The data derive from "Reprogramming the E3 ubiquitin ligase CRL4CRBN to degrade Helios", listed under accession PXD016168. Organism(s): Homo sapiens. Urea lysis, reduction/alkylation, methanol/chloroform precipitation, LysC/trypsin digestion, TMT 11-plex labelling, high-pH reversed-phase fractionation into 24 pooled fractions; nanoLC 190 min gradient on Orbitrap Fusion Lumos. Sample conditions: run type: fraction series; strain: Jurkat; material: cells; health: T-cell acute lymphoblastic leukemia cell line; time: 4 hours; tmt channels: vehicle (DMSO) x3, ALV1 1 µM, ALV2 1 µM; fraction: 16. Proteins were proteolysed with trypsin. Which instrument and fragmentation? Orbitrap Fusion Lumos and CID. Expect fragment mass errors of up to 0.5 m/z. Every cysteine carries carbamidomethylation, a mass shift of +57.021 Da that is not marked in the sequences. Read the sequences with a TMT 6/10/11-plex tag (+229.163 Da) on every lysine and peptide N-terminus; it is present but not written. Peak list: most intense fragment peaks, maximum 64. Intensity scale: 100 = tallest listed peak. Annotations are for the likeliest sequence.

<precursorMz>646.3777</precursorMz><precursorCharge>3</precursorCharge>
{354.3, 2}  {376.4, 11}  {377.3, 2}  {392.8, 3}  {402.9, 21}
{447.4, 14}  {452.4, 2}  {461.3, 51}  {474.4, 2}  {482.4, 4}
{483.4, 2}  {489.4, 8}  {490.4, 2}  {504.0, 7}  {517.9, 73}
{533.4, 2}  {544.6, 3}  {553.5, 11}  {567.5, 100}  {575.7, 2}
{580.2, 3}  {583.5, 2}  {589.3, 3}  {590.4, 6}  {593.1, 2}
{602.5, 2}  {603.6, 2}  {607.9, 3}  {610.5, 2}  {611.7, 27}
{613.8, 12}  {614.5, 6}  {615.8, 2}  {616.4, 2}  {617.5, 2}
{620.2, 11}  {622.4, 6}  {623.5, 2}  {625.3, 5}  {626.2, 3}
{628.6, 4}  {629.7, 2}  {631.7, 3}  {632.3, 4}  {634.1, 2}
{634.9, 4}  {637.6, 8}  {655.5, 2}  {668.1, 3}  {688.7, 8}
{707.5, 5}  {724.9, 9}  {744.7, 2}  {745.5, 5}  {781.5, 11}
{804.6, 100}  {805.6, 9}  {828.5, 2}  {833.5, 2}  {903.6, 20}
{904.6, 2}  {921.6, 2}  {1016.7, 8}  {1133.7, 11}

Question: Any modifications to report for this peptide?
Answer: The answer is no.

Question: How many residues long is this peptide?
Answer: The peptide is 16 residues long.

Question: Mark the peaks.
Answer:
ion	m/z
y7^2	402.9
b7^2	461.3
y4	482.4
b8^2	517.9
b3	533.4
b9^2	567.5
b4	590.4
y5	610.5
y6	707.5
y7	804.6
y7 13C	805.6
y8	903.6
y8 13C	904.6
b7	921.6
y9	1016.7
b9	1133.7

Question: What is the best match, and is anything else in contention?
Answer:
1. TTTGPPHLVPPQPLPR: 99%

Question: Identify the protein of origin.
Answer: Transcription termination factor 2 (TTF2, Q9UNY4), residues 482 to 497.

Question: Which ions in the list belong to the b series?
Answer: b3, b4, b7, b8 and b9.

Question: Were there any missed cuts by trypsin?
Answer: Count: 0.